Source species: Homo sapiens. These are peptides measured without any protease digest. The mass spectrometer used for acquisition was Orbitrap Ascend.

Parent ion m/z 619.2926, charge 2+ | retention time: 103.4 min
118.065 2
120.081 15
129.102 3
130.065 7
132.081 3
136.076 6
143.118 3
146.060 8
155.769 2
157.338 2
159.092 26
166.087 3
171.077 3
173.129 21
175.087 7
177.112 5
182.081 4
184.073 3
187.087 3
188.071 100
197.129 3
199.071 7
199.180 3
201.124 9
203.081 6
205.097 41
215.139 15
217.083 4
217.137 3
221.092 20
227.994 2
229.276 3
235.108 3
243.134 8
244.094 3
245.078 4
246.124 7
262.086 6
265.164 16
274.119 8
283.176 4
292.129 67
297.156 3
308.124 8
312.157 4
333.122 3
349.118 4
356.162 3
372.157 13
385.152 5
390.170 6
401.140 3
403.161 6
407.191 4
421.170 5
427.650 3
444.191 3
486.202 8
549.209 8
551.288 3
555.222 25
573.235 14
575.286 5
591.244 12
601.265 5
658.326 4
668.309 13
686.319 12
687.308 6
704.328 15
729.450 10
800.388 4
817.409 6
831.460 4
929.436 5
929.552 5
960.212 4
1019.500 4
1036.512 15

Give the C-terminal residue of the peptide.
That is tryptophan (W).

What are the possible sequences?
EIM(+15.99)NSLIESW
ID confidence: confident

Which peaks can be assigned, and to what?
| m/z | ion |
|---|---|
| 205.097 | y1 |
| 292.129 | y2 |
| 421.170 | y3 |
| 243.134 | b2 |
| 390.170 | b3 |
| 591.244 | b5 |
| 704.328 | b6 |
| 817.409 | b7 |
| 187.087 | y1-18 |
| 274.119 | y2-18 |
| 403.161 | y3-18 |
| 372.157 | b3-18 |
| 486.202 | b4-18 |
| 573.235 | b5-18 |
| 686.319 | b6-18 |
| 687.308 | b6-17 |
| 800.388 | b7-17 |
| 929.436 | b8-17 |
| 215.139 | a2 |
| 349.118 | internal M(+15.99)NS |
| 159.092 | immonium W |